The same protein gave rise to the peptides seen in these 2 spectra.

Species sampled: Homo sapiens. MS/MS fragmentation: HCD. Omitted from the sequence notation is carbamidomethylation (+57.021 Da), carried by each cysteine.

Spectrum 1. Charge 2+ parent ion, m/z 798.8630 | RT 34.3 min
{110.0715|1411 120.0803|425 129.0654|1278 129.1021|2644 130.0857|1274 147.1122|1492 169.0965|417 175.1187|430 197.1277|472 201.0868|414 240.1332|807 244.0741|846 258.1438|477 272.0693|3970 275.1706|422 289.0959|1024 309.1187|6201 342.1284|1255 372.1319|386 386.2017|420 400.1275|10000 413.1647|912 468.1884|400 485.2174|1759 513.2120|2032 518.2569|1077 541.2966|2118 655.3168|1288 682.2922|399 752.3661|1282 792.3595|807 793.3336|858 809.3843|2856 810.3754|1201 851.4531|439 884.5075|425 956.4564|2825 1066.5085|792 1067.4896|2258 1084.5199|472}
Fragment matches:
imm(H): 110.0715
imm(F): 120.0803
y1-H2O+: 129.1021
y1-NH3+: 130.0857
y1+: 147.1122
a2+: 244.0741
y2-NH3+: 258.1438
b2+: 272.0693
y2+: 275.1706
int CQ: 289.0959
a3+: 372.1319
y3-H2O+: 386.2017
b3+: 400.1275
a4+: 485.2174
b4+: 513.2120
y4+: 518.2569
y5+: 655.3168
y6+: 752.3661
y7-NH3+: 792.3595
y7+: 809.3843
y8+: 956.4564
y9-H2O+: 1066.5085
y9-NH3+: 1067.4896
y9+: 1084.5199
Matches:
#1 [Gln->pyro-Glu]-QCQIQFGPHNEQK, 99%

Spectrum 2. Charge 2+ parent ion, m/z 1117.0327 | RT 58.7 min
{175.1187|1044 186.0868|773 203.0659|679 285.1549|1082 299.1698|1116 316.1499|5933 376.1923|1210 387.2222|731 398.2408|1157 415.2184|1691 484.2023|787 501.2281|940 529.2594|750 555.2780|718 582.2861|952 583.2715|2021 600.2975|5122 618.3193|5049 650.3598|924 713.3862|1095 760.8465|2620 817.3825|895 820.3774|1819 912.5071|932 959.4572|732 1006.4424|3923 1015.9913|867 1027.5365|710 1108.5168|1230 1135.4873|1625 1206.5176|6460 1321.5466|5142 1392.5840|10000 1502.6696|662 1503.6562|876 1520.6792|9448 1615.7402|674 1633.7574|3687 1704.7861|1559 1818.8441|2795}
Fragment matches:
y1+: 175.1187
int NA: 186.0868
b2+: 203.0659
int VNA: 285.1549
int NAI: 299.1698
b3+: 316.1499
y3+: 376.1923
a4+: 387.2222
int LVNA: 398.2408
b4+: 415.2184
b5+: 529.2594
b6-H2O+: 582.2861
b6-NH3+: 583.2715
b6+: 600.2975
y5+: 618.3193
b7+: 713.3862
y14++: 760.8465
y15++: 817.3825
y7+: 820.3774
b9+: 912.5071
y18++: 959.4572
y9+: 1006.4424
y19++: 1015.9913
b10+: 1027.5365
precursor-NH3++: 1108.5168
y10+: 1135.4873
y11+: 1206.5176
y12+: 1321.5466
y13+: 1392.5840
y14-H2O+: 1502.6696
y14-NH3+: 1503.6562
y14+: 1520.6792
b16+: 1615.7402
y15+: 1633.7574
y16+: 1704.7861
y17+: 1818.8441
Matches:
#1 SDLVNAIKADAEGESDLENSR, 99%

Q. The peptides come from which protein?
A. Talin-1 (TLN1, Q9Y490).